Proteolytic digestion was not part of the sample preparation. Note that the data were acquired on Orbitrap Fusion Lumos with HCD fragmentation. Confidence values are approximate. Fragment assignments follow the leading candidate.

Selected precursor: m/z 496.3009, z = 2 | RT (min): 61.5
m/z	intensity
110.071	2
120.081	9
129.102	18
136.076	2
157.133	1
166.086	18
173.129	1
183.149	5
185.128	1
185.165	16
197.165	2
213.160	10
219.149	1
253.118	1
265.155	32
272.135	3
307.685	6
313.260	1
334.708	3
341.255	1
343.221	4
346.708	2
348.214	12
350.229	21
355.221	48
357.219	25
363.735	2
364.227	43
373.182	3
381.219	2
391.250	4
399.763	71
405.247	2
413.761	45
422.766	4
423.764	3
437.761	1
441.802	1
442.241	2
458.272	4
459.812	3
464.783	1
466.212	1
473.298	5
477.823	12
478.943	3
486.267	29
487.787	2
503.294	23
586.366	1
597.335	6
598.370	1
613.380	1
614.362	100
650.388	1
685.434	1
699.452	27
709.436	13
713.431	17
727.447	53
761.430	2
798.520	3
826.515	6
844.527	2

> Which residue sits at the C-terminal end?
Phenylalanine, symbol F.

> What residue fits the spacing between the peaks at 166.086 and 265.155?
The gap is 99.069, which matches valine (V), residue mass 99.068.

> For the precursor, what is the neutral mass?
990.587 Da, calculated as (m/z − 1.00728) × 2.

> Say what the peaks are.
[(166.086, "y1 +F"), (265.155, "y2 +V"), (272.135, "b2 +RD"), (373.182, "b3 +T"), (486.267, "b4 +L"), (614.362, "b5 +K"), (307.685, "b5(2+)"), (727.447, "b6 +I"), (364.227, "b6(2+)"), (826.515, "b7 +V"), (413.761, "b7(2+)"), (597.335, "b5-NH3"), (709.436, "b6-H2O"), (355.221, "b6-H2O(2+)"), (405.247, "b7-NH3(2+)"), (458.272, "a4"), (586.366, "a5"), (699.452, "a6"), (798.520, "a7"), (487.787, "parent-NH3(2+)"), (185.165, "int. IV-CO"), (213.160, "int. IV"), (341.255, "int. KIV"), (120.081, "immonium F")]

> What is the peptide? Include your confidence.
{"RDTLKIVF": "almost certain, 99%"}

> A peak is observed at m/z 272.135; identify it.
The annotation at m/z 272.135 is b2, which stands for the first 2 residues (RD), charge 1+.

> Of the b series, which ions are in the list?
b2, b3, b4, b5, b6 and b7.

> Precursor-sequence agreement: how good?
Calculation gives m/z 496.3004, hence an error of +1.0 ppm.